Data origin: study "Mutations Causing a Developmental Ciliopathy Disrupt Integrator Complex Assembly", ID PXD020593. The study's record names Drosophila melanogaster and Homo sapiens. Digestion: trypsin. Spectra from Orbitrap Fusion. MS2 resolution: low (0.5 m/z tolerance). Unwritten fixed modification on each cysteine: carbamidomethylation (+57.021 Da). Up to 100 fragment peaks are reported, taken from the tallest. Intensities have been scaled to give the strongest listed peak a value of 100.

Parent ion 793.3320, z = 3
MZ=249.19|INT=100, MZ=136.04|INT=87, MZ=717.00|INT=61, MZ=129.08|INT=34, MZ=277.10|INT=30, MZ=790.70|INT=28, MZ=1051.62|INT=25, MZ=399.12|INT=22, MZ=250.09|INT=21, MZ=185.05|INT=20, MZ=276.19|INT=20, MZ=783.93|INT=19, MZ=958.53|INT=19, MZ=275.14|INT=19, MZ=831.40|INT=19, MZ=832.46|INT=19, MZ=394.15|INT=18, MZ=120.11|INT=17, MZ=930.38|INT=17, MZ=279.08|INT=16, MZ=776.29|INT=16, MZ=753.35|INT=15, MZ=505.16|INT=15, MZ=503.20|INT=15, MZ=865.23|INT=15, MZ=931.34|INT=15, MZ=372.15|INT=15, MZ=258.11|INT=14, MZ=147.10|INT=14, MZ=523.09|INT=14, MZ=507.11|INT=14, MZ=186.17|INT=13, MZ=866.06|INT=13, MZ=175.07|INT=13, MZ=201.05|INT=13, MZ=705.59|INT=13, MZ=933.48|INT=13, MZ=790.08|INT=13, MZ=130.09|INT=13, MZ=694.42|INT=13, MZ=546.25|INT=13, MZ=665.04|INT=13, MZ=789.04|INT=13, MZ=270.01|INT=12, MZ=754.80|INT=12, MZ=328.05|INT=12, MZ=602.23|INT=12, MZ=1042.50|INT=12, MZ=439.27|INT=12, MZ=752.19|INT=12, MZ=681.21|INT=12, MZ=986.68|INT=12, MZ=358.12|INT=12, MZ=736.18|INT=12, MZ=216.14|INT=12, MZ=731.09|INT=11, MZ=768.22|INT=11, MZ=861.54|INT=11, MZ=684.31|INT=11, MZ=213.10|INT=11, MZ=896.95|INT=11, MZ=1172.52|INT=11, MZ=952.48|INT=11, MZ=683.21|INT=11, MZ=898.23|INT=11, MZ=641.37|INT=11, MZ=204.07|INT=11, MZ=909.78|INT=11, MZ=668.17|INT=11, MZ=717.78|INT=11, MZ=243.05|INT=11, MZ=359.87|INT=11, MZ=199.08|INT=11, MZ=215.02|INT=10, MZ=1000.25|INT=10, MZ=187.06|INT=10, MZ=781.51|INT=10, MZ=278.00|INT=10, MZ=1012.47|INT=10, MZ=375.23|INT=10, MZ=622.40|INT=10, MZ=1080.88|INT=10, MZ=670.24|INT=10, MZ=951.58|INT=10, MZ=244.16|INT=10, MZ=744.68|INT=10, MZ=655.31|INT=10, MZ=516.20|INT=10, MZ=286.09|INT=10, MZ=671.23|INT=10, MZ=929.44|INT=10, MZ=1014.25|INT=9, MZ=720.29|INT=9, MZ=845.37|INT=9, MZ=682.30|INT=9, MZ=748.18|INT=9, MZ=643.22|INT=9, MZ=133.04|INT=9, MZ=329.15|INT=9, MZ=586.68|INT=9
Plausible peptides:
* YIEDYDFPYCDESNKYEK [very high, 99%]
Formula: C107H144N22O38S
Theoretical neutral mass: 2376.9733 Da
Intensity explained: 32%
Bonds covered: 11 of 17
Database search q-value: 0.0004
Source protein: Cyclin-dependent kinase 9 (Cdk9, O17432)
Position in protein: 35-52
Organism: Drosophila melanogaster
Observed mass: 2376.974 Da
Order not shown by the fragments: Y1-I2, E3-D4, D6-F7, P8-Y9, D11-E12, N14-K15
Peak labels: 120.11 immonium F | 129.08 y1-H2O | 136.04 immonium Y | 147.10 y1 | 249.19 a2 | 276.19 y2 | 277.10 b2 | 439.27 y3 | 503.20 b4-H2O | 586.68 y9²⁺ | 681.21 y5 | 684.31 b5 | 717.00 y11²⁺ | 768.22 y6 | 929.44 y14²⁺ | 1012.47 y8 | 1051.62 y16²⁺ | 1172.52 y9